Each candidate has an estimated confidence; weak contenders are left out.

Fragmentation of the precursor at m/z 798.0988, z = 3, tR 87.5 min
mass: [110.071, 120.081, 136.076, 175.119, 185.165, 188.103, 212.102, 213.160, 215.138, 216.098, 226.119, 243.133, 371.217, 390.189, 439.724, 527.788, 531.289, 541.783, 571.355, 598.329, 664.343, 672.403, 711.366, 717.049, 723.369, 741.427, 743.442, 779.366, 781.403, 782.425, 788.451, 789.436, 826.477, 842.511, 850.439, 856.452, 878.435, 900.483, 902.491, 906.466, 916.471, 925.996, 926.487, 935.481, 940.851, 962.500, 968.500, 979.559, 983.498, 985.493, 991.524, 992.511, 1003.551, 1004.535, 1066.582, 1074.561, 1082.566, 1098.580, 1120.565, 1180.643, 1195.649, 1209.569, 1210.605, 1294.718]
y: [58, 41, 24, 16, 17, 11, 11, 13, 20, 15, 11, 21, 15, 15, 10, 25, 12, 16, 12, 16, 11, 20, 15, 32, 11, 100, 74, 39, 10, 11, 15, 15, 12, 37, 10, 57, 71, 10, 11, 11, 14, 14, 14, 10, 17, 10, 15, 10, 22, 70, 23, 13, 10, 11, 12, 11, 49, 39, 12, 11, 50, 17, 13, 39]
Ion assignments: y1 175.119 | y4 531.289 | y6 741.427 | y6^2 371.217 | y7 856.452 | y8 985.493 | y9 1098.580 | b2 216.098 | b8 983.498 | b9 1082.566 | b9^2 541.783 | b10 1195.649 | b10^2 598.329 | b11 1294.718 | a2 188.103 | internal VL-CO 185.165 | internal VL 213.160 | internal IE-CO 215.138 | internal IE 243.133 | imm H 110.071 | imm F 120.081
Rank 1: NTFQLLHEVLVIEDPIQVER
Posterior probability: 99%
Modified residues: none
Precursor error: -2.2 ppm
Matched intensity: 48%
Backbone bonds with an ion: 10 of 19
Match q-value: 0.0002
Taxon: Mus musculus

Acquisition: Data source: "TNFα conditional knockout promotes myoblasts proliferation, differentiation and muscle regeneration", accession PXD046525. The sample derives from Mus musculus. Sample conditions: material: primary myoblasts; genotype: floxed control (Tnf flox); time: 2 days differentiation; extract: cytoplasmic protein fraction. For digestion, trypsin was used. The instrument in this experiment was Orbitrap Exploris 480; ions were fragmented by HCD.